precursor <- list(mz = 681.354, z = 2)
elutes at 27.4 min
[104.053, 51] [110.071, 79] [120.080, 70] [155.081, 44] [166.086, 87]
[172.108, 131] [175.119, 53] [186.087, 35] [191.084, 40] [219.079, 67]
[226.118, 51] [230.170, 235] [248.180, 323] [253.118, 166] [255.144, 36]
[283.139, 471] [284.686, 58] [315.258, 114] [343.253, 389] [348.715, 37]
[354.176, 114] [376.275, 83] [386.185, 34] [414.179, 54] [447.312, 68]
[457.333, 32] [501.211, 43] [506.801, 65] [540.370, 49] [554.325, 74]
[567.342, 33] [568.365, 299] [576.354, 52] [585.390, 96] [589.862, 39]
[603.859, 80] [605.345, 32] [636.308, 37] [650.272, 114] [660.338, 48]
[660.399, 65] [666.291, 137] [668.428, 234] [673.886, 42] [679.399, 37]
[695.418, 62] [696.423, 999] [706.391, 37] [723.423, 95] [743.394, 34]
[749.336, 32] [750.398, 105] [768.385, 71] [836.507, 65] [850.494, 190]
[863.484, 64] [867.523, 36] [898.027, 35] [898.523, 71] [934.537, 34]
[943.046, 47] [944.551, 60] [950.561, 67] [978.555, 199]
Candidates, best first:
#1 [+229.1629]-LPQQPGQMSF | 99%
Molecular formula: C58[13C]4H97N14[15N]O17S; Monoisotopic mass: 1360.7012 Da; Intensity explained: 63%; Backbone bonds with an ion: 7 of 9; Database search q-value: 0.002; Protein: Clathrin heavy chain (CTHT_0072960, G0SHQ1); Cleavage: one end was not made by the enzyme; Order not fixed by the main ion series: P2-Q3, P5-G6
Annotated peaks: b4 = 696.423; int. QPG = 283.139; b1 = 343.253; b3 = 568.365; intact tag = 230.170; a4 = 668.428; b7 = 978.555; b6 = 850.494; y2 = 253.118; y6 = 666.291; a1 = 315.258; int. PQQ = 354.176; y1 = 166.086; immonium F = 120.080; a7 = 950.561; int. MS = 219.079; int. PGQM = 414.179; int. PQ = 226.118; immonium M = 104.053; a3 = 540.370; int. PG = 155.081; int. PGQMS = 501.211; int. MS-CO = 191.084; int. PQQPGQ = 636.308; b4-NH3 = 679.399; int. GQ = 186.087

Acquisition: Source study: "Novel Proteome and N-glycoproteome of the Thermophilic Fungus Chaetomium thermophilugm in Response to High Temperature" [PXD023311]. The sample analysed here came from Thermochaetoides thermophila. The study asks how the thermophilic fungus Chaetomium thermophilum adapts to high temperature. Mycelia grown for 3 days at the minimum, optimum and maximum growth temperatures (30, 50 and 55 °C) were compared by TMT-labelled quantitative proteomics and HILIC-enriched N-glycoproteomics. Recorded for this sample: strain: CGMCC 3.17990; material: mycelium; medium: CCM medium; time: 3 days growth; temperature: 30, 50 and 55 °C mixed in one TMT set; fraction: 12. The digesting enzyme was trypsin. Peptides were fragmented with HCD and the spectra were recorded on Q Exactive Plus.